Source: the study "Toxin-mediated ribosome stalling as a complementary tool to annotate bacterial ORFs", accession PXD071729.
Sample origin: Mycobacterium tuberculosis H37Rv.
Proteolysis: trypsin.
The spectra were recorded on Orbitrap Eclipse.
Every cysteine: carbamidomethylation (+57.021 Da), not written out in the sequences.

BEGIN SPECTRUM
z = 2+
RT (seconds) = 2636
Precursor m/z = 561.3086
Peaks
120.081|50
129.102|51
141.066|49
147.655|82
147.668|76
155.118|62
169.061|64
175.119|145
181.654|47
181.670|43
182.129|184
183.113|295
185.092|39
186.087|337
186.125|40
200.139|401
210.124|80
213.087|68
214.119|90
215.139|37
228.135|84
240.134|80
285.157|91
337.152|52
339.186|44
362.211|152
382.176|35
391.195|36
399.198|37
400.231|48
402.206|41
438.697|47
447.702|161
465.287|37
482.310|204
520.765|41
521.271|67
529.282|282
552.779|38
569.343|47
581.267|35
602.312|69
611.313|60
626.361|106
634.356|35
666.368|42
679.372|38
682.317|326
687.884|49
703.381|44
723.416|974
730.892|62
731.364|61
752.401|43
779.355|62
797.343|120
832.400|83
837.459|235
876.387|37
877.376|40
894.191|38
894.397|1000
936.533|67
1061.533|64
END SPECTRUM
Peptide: ANVNPGSPPLR
Assignment confidence: near certain
Could also be: none
Modifications: none
Formula: C48H80N16O15
Calculated mass: 1120.5989 Da
Mass error: +3.3 ppm
Bonds covered: 7 of 10
Taxon: Mycobacterium tuberculosis
Observed mass: 1120.603 Da
Order not shown by the fragments: A1-N2, P8-L10
Peaks accounted for: y7 (723.416); b2 (186.087); y8 (837.459); y4 (482.310); y7++ (362.211); y1 (175.119); y6 (626.361); b3 (285.157); y9 (936.533); b2-NH3 (169.061); y5 (569.343); y4-NH3 (465.287); b4 (399.198); b4-NH3 (382.176)